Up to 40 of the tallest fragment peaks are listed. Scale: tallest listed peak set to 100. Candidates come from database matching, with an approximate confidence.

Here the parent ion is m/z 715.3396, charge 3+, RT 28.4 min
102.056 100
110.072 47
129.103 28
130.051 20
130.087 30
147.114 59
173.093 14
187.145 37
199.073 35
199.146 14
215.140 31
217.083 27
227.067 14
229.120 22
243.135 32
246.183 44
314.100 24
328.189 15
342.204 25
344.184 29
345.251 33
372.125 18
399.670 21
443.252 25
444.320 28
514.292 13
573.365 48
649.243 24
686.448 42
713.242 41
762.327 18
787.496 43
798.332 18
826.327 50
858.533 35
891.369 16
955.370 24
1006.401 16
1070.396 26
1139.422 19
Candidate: C(pyrocam)EVM(ox)HGIEDSEATLEVVVK
ID confidence: likely
Fragment assignments:
102.056 100 Imm-E
110.072 47 Imm-H
129.103 28 y1-H2O
130.051 20 ?
130.087 30 y1-NH3
147.114 59 y1
173.093 14 internal AT
187.145 37 internal TL-CO
199.073 35 internal SE-H2O
199.146 14 internal VV
215.140 31 internal TL
217.083 27 internal SE
227.067 14 ?
229.120 22 internal EV
243.135 32 internal IE
246.183 44 y2
314.100 24 ?
328.189 15 internal EVV
342.204 25 internal LEV
344.184 29 internal TLE
345.251 33 y3
372.125 18 b3
399.670 21 ?
443.252 25 internal TLEV
444.320 28 y4
514.292 13 ?
573.365 48 y5
649.243 24 b6-CH4SO
686.448 42 y6
713.242 41 b6
762.327 18 b7-CH4SO
787.496 43 y7
798.332 18 a7
826.327 50 b7
858.533 35 y8
891.369 16 b16-H2O++
955.370 24 b8
1006.401 16 b9-CH4SO
1070.396 26 b9
1139.422 19 b10-H2O

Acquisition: The origin of the sample is Homo sapiens. Recorded for this sample: material: articular cartilage; extract: middle zone. Proteins were subjected to digestion with trypsin. The instrument used was Q Exactive.